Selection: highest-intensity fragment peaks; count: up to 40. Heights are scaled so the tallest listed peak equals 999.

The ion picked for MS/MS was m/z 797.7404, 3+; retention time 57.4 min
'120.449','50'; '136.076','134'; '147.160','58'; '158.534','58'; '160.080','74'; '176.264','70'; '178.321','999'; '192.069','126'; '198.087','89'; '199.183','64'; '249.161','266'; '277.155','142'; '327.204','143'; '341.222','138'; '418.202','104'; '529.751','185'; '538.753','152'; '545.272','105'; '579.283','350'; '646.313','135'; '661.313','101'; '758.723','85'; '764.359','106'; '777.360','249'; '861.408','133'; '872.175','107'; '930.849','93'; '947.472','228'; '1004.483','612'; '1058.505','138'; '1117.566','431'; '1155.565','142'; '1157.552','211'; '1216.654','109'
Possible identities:
  VPPHSIEAEQSVLGGLMLDNER (about even, 45%)
  VPPHSLEAEQSVLGGLMLDNER (about even, 45%)
These differ only by I and L, which have the same mass.
Neutral mass: 2390.199 Da
Fragment assignments, taking the likeliest candidate:
internal VLGG	327.204
y3	418.202
b11-H2O++	579.283
y5	646.313
y6	777.360
y8	947.472
y9	1004.483
y10	1117.566
b11-H2O	1157.552
y11	1216.654

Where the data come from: Recorded for this sample: organism: Arabidopsis thaliana; material: recombinant DMC1 protein purified from Escherichia coli; treatment: in vitro ubiquitination assay. The enzyme used for digestion was trypsin. Acquisition instrument: Orbitrap Fusion Lumos.